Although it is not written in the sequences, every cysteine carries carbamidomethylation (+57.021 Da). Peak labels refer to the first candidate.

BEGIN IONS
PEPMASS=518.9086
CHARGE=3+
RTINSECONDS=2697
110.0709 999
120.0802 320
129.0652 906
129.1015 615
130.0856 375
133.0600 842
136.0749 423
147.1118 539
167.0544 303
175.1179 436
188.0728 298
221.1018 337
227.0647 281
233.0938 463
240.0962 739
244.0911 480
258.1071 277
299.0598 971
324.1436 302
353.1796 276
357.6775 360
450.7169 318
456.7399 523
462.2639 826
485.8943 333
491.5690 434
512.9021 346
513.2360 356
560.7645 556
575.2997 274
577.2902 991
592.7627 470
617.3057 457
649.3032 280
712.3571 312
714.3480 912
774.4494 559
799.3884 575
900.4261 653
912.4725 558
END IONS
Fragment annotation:
m/z 110.0709: imm(H)
m/z 175.1179: y(1)
m/z 240.0962: b(2)-H2O
m/z 258.1071: b(2)
m/z 324.1436: int HW
m/z 353.1796: b(3)-H2O
m/z 357.6775: y(6)++
m/z 450.7169: y(7)++
m/z 462.2639: y(4)
m/z 512.9021: parent-H2O+++
m/z 513.2360: parent-H2O+++ isotope
m/z 560.7645: y(9)-CH4SO++
m/z 577.2902: y(5)
m/z 592.7627: y(9)++
m/z 617.3057: y(10)-CH4SO++
m/z 649.3032: y(10)++
m/z 714.3480: y(6)
m/z 900.4261: y(7)
Top hit: EQIM(ox)HWHDSLSR
Match confidence: 0.99
Modified residues: oxidation on M4; Chemical formula: C66H99N21O21S; Bonds covered: 7 of 11; Measured neutral mass: 1553.704 Da; Stretches of unproven order: E1-Q2, M4-H5, S9-S11

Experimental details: Sample species: Sparus aurata. Experimental condition: material: skin mucus; treatment: hypoxia. The protein sample was treated with trypsin for digestion. Note that the instrument was Q Exactive.